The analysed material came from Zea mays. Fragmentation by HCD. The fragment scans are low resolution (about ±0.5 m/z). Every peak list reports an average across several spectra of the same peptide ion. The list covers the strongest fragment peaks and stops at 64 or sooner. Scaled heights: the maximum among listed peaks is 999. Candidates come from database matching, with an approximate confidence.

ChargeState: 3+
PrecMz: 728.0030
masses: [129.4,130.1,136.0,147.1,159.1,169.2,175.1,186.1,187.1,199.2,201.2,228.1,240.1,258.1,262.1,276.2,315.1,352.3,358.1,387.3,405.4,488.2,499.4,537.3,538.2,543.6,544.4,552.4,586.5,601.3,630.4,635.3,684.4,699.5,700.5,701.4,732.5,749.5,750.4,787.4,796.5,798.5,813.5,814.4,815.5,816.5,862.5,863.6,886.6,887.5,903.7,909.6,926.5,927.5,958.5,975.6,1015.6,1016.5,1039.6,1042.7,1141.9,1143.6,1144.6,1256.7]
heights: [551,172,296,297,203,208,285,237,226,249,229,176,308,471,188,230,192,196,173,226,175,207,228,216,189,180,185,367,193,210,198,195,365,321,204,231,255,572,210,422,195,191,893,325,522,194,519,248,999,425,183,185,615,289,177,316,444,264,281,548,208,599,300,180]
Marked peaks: [(147.1, "y1"), (276.2, "y2"), (405.4, "y3"), (552.4, "y4"), (699.5, "y5"), (813.5, "y6"), (926.5, "y7"), (1039.6, "y8"), (186.1, "b2"), (537.3, "b5"), (815.5, "b7"), (886.6, "b8"), (1015.6, "b9"), (1143.6, "b10"), (1256.7, "b11"), (387.3, "y3-H2O"), (796.5, "y6-NH3"), (169.2, "b2-NH3"), (798.5, "b7-NH3"), (499.4, "b9-H2O^2"), (787.4, "a7"), (684.4, "b6 or y11^2"), (814.4, "y6+i"), (816.5, "b7+i"), (887.5, "b8+i"), (927.5, "y7+i"), (1016.5, "b9+i"), (1144.6, "b10+i")]
Sequence: GQDVHFMAEQLLNM(ox)FEEK
Est. probability: 99%
Modified residues: oxidation on M14 | Formula: C95H144N24O31S2 | Theoretical neutral mass: 2180.9871 Da | Matched intensity: 52% | Cleavages seen: 13 of 17